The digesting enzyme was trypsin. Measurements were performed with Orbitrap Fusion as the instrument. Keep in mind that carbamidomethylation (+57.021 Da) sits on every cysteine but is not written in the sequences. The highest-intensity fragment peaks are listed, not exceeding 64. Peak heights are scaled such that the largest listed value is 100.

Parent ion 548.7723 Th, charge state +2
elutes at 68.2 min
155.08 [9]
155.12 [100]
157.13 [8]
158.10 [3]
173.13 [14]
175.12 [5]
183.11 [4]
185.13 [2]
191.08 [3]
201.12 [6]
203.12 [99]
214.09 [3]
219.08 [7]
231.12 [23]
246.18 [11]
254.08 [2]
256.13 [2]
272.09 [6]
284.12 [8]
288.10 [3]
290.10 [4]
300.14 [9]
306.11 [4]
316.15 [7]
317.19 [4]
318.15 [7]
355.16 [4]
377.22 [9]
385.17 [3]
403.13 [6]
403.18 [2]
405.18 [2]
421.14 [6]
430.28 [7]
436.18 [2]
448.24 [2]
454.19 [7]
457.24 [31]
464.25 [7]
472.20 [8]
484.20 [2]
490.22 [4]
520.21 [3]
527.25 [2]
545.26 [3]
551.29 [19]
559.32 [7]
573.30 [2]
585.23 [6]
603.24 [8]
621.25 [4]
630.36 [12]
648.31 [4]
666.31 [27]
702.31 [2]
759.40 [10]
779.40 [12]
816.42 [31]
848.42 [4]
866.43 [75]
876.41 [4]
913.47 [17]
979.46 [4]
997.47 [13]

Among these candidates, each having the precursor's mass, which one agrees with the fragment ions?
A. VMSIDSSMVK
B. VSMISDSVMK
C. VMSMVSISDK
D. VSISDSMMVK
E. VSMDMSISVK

The answer is A, VMSIDSSMVK. Matched fragment ions of the b and y series: 10 for A, 6 for B, 5 for C, 3 for D and 4 for E.

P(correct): 99%
Annotation:
- int(SI-CO), 173.13
- int(SI-H2O), 183.11
- int(MS-CO), 191.08
- int(SI), 201.12
- a2, 203.12
- int(MS), 219.08
- b2, 231.12
- y2, 246.18
- int(DSS-H2O), 272.09
- int(SSM-H2O), 288.10
- int(DSS), 290.10
- b3-H2O, 300.14
- int(SSM), 306.11
- int(SID), 316.15
- b3, 318.15
- y3, 377.22
- int(SIDS), 403.18
- int(SSMV), 405.18
- int(DSSM), 421.14
- y4, 464.25
- y5, 551.29
- y6-H2O, 648.31
- y6, 666.31
- b7-H2O, 702.31
- y7, 779.40
- y8-H2O, 848.42
- y8, 866.43
- y9-H2O, 979.46
- y9, 997.47